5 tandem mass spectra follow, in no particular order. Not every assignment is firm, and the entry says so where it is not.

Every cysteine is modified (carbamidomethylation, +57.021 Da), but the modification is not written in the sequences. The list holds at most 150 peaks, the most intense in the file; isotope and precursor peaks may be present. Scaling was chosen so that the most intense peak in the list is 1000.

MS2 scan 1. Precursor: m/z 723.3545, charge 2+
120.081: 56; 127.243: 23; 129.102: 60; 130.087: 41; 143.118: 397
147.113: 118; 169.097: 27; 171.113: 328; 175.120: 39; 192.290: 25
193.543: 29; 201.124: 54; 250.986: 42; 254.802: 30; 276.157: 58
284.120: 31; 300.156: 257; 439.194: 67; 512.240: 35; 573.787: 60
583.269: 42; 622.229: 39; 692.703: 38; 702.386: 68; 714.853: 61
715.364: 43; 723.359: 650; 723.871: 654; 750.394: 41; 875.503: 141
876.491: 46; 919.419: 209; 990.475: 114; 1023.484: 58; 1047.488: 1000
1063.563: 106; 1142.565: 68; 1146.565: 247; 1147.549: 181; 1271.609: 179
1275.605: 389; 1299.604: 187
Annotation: no assignments
Call: unknown

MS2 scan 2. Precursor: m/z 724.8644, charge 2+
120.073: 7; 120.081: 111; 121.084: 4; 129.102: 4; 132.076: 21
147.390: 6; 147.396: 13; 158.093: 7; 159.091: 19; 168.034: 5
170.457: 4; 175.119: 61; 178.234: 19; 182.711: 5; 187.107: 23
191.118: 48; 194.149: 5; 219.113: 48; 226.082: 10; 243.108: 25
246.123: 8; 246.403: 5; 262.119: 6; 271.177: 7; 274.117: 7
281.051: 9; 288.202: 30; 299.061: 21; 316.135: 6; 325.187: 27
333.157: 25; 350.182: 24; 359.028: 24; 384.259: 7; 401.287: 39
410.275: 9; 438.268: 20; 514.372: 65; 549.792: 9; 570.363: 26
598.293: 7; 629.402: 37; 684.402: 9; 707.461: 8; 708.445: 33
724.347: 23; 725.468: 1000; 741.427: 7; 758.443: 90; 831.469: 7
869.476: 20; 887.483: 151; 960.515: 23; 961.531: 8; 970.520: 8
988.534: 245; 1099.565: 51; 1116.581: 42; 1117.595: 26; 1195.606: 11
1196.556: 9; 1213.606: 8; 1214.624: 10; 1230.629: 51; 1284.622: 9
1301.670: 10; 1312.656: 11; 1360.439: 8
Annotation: 175.119 is y1 | 288.202 is y2 | 401.287 is y3 | 514.372 is y4 | 629.402 is y5 | 758.443 is y6 | 887.483 is y7 | 988.534 is y8 | 1116.581 is y9 | 1230.629 is y10 | 1301.670 is y11 | 219.113 is b2 | 333.157 is b3 | 158.093 is y1-NH3 | 271.177 is y2-NH3 | 384.259 is y3-NH3 | 869.476 is y7-H2O | 970.520 is y8-H2O | 1099.565 is y9-NH3 | 549.792 is y9-H2O^2 | 1213.606 is y10-NH3 | 191.118 is a2 | 243.108 is internal-NQ | 120.081 is imm(F) | 121.084 is imm(F)+i
Call: FANQTEEDILLR
ID confidence: probable, 90%
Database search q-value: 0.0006 | Order not shown by the fragments: none

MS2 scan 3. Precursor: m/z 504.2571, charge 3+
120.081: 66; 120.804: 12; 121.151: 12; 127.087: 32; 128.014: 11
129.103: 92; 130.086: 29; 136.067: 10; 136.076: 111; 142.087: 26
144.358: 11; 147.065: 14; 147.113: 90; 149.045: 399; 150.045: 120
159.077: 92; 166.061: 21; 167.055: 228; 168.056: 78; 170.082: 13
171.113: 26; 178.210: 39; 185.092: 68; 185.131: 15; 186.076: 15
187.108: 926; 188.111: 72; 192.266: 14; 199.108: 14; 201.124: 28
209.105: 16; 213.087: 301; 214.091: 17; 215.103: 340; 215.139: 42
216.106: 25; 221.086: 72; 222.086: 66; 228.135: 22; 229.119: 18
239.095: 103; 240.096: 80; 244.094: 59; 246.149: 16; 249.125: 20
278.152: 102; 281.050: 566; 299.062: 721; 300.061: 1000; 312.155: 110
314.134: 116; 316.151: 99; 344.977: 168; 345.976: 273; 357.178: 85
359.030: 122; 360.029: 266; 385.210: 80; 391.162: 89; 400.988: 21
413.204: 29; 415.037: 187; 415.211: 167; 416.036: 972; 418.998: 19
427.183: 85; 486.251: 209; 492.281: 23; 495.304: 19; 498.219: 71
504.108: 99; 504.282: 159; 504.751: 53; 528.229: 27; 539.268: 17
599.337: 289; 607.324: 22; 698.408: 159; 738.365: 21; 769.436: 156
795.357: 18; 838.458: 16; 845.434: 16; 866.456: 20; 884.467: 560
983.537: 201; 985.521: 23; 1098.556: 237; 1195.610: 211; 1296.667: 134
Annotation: 147.113 is y1 | 278.152 is y2 | 415.211 is y3 | 486.251 is y4 | 599.337 is y5 | 698.408 is y6 | 769.436 is y7 | 884.467 is y8 | 983.537 is y9 | 492.281 is y9^2 | 1098.556 is y10 | 1195.610 is y11 | 1296.667 is y12 | 215.103 is b2 | 316.151 is b3 | 413.204 is b4 | 528.229 is b5 | 129.103 is y1-H2O | 130.086 is y1-NH3 | 795.357 is b8-H2O | 187.108 is a2 | 385.210 is a4 | 312.155 is internal-PDV | 314.134 is internal-TPD | 427.183 is internal-PDVN[Deamidated] | 498.219 is internal-PDVN[Deamidated]A | 188.111 is a2+i | 216.106 is b2+i
Call: DVTPDVN[Deamidated]AVLAHMK
ID confidence: confident, 99%
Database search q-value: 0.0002 | Order not shown by the fragments: D1-V2

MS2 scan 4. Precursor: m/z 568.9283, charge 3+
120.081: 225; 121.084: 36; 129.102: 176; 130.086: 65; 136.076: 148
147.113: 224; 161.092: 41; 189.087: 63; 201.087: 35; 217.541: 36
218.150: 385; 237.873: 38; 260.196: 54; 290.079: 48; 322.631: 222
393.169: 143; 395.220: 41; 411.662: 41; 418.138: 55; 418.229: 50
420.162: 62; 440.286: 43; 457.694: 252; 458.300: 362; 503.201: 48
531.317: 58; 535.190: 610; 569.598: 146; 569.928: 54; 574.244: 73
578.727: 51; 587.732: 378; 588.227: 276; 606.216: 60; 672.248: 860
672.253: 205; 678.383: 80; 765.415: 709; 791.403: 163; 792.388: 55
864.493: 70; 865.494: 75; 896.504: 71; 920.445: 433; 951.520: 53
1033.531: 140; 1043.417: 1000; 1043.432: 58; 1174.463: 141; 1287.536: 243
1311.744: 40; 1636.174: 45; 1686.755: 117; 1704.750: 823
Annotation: 147.113 is y1 | 218.150 is y2 | 418.229 is y4 | 531.317 is y5 | 791.403 is y7 | 920.445 is y8 | 1033.531 is y9 | 420.162 is b4 | 535.190 is b5 | 672.248 is b6 | 393.169 is b7^2 | 457.694 is b8^2 | 1043.417 is b9 | 1174.463 is b10 | 587.732 is b10^2 | 1287.536 is b11 | 129.102 is y1-H2O | 130.086 is y1-NH3 | 578.727 is b10-H2O^2 | 201.087 is internal-AE
Call: HN[Ammonia-loss]NADHLEEMLAEAK
ID confidence: unlikely, 35%
Not ruled out: HNN[Ammonia-loss]ADHLEEMLAEAK (unlikely, 35%); another sequence or form (unlikely, 30%)
These differ only in where the modification sits.

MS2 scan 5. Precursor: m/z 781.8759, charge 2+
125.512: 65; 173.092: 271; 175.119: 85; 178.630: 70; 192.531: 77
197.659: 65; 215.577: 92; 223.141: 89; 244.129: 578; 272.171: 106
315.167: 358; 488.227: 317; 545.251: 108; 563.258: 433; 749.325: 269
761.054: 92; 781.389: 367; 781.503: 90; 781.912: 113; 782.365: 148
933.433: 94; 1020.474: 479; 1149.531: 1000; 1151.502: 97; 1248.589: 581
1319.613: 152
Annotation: 175.119 is y1 | 563.258 is y4 | 749.325 is y6 | 933.433 is y8 | 1020.474 is y9 | 1149.531 is y10 | 1248.589 is y11 | 1319.613 is y12 | 173.092 is b2 | 244.129 is b3 | 315.167 is b4 | 488.227 is y3-H2O | 545.251 is y4-H2O
Call: TAAAVESALADGW[Oxidation]ER
ID confidence: likely, 70%
Not ruled out: another sequence or form (unlikely, 30%)

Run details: Species in the dataset: Spodoptera frugiperda and Trichoplusia ni. Proteins were digested with trypsin. Charge deconvolution was applied to those fragments whose charge was readable.